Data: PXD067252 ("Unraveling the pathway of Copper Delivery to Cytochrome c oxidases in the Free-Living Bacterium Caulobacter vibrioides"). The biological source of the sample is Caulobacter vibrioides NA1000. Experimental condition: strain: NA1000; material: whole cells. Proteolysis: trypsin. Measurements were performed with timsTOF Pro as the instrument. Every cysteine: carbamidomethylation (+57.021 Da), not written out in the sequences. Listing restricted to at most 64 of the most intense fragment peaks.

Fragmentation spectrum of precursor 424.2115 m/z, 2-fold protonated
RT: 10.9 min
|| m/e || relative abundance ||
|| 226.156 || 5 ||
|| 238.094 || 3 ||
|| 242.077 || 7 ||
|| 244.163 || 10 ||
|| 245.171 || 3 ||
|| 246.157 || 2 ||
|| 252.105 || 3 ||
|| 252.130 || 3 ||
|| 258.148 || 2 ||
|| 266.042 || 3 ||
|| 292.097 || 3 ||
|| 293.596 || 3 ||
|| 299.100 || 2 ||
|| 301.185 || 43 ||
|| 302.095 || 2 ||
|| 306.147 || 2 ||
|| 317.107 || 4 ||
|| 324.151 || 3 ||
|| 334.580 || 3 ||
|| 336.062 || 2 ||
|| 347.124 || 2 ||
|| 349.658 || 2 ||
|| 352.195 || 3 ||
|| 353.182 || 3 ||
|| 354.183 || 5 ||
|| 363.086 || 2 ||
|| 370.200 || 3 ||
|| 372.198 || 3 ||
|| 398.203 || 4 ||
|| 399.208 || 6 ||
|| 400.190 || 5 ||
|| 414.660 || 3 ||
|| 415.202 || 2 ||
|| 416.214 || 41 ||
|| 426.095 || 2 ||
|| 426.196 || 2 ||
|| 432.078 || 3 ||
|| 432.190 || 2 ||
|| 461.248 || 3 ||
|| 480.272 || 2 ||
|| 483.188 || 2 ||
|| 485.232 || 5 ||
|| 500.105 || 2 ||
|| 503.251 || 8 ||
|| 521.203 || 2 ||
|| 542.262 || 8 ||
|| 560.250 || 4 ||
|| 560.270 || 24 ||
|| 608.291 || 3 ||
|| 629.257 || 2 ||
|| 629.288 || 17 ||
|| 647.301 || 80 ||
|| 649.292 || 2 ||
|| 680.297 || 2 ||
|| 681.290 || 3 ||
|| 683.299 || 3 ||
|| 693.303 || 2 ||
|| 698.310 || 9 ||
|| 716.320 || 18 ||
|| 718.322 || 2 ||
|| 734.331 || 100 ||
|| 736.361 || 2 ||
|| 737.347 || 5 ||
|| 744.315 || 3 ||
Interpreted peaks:
y2	244.163
y3	301.185
y4	416.214
y5	503.251
y5^2+	252.130
y6	560.270
y7	647.301
y7^2+	324.151
y8	734.331
y2-18	226.156
y4-18	398.203
y5-18	485.232
y6-18	542.262
y7-18	629.288
y8-18	716.320
b8-18	683.299
p-18^2+	415.202
int. GSN(deam)G	317.107
Assignment: LSSGSN(deam)GPK - 0.99
Mods: deamidation on N6 | Molecular formula: C34H58N10O15 | Theoretical neutral mass: 846.4083 Da | Mass error: +0.2 ppm | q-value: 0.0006 | Source protein: Putative NADH dehydrogenase/NAD(P)H nitroreductase CCNA_00059 (CCNA_00059, B8GXF0) | Location: 68-76 | Observed mass: 846.408 Da